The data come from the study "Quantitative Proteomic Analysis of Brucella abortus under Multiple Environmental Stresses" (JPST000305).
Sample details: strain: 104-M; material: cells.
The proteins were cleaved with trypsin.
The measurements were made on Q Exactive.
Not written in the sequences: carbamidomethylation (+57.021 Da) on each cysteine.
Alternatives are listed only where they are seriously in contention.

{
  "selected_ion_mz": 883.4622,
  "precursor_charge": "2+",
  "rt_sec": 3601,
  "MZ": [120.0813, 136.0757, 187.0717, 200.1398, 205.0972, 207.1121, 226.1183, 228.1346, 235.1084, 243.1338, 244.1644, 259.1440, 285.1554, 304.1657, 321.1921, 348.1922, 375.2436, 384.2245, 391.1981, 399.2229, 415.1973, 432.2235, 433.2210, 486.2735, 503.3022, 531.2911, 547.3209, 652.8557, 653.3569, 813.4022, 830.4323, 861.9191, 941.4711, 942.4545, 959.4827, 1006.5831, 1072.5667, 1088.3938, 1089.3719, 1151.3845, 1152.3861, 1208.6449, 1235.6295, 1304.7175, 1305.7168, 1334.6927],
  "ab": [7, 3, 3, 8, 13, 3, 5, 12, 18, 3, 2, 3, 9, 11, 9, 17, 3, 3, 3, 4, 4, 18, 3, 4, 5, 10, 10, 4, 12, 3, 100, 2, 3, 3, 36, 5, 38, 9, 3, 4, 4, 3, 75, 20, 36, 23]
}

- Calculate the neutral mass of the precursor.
  1764.910 Da, which is the difference m/z − 1.00728 multiplied by 2.

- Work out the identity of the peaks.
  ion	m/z
y8	830.4323
y11	1235.6295
y10	1072.5667
y9	959.4827
y12	1334.6927
b4	432.2235
b2	205.0972
int(VQ)	228.1346
b3	304.1657
b5	531.2911
y5	547.3209
int(GVQ)	285.1554
int(VQ-CO)	200.1398
Imm-F	120.0813
b4-NH3	415.1973
int(QVY)	391.1981
y9-H2O	941.4711
y8-NH3	813.4022
int(GE)	187.0717
int(GVQV)	384.2245
y2-NH3	259.1440
y9-NH3	942.4545
Imm-Y	136.0757
int(LE)	243.1338

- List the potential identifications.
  {"FGVQVYLEPGEASITR": "almost certain, 99%"}

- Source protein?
  Carboxynorspermidine/carboxyspermidine decarboxylase (nspC, Q57F25), residues 223 to 238.

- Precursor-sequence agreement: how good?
  Calculated m/z: 883.4596; error: +2.9 ppm.